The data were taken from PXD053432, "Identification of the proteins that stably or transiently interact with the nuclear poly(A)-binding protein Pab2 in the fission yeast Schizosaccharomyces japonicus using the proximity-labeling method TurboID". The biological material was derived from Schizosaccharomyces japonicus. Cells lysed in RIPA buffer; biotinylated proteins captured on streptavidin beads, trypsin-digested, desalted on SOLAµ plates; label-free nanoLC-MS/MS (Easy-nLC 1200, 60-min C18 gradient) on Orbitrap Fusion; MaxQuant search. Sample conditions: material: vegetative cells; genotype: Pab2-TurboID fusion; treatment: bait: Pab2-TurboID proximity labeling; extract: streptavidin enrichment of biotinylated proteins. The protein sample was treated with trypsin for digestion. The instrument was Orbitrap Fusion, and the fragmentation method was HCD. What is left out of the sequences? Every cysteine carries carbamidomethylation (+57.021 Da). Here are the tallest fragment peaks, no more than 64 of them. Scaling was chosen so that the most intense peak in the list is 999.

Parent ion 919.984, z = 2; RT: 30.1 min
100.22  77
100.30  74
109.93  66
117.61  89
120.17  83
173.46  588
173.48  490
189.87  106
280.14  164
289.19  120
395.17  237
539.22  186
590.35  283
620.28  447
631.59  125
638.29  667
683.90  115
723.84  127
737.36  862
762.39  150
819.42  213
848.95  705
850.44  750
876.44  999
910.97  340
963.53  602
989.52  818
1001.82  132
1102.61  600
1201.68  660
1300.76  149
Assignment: AAHDGSVVIIGGGDTATVAK, near certain, 99%
Modifications: none
Formula: C78H131N23O28
Calculated monoisotopic mass: 1837.9534 Da
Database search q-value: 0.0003
From protein: Phosphoglycerate kinase (pgk1, B6K4U7)
Organism: Schizosaccharomyces japonicus
Residues whose order the peaks leave open: G5-S6, G13-D14, T15-K20
Annotated peaks:
590.35  y6
762.39  y8
819.42  y9
876.44  y10
989.52  y11
1102.61  y12
1201.68  y13
1300.76  y14
848.95  y18++
280.14  b3
395.17  b4
539.22  b6
638.29  b7
737.36  b8
850.44  b9
963.53  b10
620.28  b7-H2O
910.97  precursor-H2O++